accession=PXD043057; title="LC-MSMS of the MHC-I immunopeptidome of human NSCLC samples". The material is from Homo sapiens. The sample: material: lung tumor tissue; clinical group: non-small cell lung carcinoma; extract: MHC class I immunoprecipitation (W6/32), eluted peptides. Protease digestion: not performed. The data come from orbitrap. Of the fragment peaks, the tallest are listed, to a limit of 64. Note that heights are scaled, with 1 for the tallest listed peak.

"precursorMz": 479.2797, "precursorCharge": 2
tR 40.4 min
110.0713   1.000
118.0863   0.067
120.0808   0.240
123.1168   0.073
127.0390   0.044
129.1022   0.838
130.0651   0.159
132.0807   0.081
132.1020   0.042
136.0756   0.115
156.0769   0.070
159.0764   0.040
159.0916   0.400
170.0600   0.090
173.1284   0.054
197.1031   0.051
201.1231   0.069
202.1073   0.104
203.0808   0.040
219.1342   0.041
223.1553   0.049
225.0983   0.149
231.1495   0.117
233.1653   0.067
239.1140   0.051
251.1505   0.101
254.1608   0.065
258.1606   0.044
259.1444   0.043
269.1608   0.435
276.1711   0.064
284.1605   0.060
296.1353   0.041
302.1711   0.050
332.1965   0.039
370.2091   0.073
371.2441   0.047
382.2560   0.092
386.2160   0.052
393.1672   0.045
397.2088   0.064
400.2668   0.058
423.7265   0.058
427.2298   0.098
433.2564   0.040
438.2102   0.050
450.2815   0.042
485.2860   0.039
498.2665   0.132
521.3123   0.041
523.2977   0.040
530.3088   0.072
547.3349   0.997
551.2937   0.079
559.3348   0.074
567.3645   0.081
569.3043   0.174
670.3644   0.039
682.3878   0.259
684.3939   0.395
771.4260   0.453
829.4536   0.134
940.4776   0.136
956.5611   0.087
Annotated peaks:
110.0713 → Imm-H
269.1608 → y2
682.3878 → y7
120.0808 → Imm-F
569.3043 → y6
829.4536 → y8
498.2665 → y5
251.1505 → y2-H2O
427.2298 → y4
551.2937 → y6-H2O
370.2091 → y3
276.1711 → b2
371.2441 → b3-H2O
258.1606 → b2-H2O
259.1444 → b2-NH3
132.1020 → y1
296.1353 → int. GTH
332.1965 → int. FLA
Sequences that fit:
* KFLAAGTHL [0.99]
Formula: C45H72N12O11; Monoisotopic mass: 956.5444 Da; Error: +0.5 ppm; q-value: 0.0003; Residues the ladder does not order: none